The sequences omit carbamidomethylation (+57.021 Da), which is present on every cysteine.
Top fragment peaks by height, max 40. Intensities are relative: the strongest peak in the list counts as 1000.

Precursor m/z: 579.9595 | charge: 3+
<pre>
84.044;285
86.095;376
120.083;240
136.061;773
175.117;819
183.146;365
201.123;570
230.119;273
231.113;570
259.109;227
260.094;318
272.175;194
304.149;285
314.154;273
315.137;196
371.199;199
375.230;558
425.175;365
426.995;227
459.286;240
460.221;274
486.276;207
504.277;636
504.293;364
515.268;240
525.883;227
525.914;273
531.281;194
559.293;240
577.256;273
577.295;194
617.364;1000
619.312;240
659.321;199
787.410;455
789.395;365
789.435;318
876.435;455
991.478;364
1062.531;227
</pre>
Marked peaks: y1 +R = 175.117, y3 +SI = 375.230, y4 +E = 504.277, y5 +I = 617.364, y7 +GD = 789.395, y8 +S = 876.435, y9 +D = 991.478, b5 = 577.295, y4-H2O = 486.276, b2-NH3 = 259.109, b4-H2O = 460.221, b5-H2O = 559.293, internal TV = 201.123, Imm-E-H2O = 84.044, Imm-L/I = 86.095, Imm-F = 120.083
Assignment: QFTTVVADSGDIESIR (confidence 0.99)
Molecular formula: C74H120N20O28
Theoretical neutral mass: 1736.8581 Da
Bonds covered: 8 of 15
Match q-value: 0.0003
Source protein: Transaldolase A (talA, P0A869)
Species: Escherichia coli
Precursor neutral mass: 1736.857 Da
Residues the ladder does not order: Q1-V5, V6-A7, G10-D11, S14-I15

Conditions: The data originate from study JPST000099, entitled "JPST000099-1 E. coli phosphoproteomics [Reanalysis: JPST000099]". Species of origin: Escherichia coli. Proteolytic enzyme: trypsin. Acquisition was done on TripleTOF 5600.